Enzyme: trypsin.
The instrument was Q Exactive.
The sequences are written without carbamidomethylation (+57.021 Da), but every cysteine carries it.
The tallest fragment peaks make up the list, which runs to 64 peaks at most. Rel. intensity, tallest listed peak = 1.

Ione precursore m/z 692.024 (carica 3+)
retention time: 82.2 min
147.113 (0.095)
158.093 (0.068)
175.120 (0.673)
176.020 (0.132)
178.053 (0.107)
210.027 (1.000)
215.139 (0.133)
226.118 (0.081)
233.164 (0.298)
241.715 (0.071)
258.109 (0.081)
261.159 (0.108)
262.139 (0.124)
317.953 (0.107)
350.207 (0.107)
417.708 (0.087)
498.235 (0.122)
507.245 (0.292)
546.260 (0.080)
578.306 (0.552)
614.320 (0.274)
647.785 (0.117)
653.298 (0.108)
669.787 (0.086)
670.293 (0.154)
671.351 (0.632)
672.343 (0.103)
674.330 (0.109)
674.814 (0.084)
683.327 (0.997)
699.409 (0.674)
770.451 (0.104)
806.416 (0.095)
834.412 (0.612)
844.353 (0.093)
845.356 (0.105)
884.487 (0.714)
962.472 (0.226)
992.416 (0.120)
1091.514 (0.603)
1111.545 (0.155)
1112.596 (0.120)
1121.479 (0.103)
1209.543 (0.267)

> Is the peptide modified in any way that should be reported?
No, nothing to report.

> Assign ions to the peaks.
{"147.11": "y1", "226.12": "internal PQ", "258.11": "internal QE", "262.14": "y2", "350.21": "y6^2", "417.71": "b7^2", "546.26": "b9^2", "614.32": "b5", "671.35": "b6", "699.41": "y6", "770.45": "y7", "806.42": "a7", "834.41": "b7", "884.49": "y8", "962.47": "b8", "1091.51": "b9", "1112.60": "y10"}

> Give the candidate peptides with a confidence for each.
RLDTQGYQEVNAPQVLDK (99%)

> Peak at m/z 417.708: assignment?
The signal at m/z 417.708 corresponds to b7^2, namely the first 7 residues (RLDTQGY), charge 2+.

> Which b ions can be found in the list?
b5, b6, b7, b8 and b9.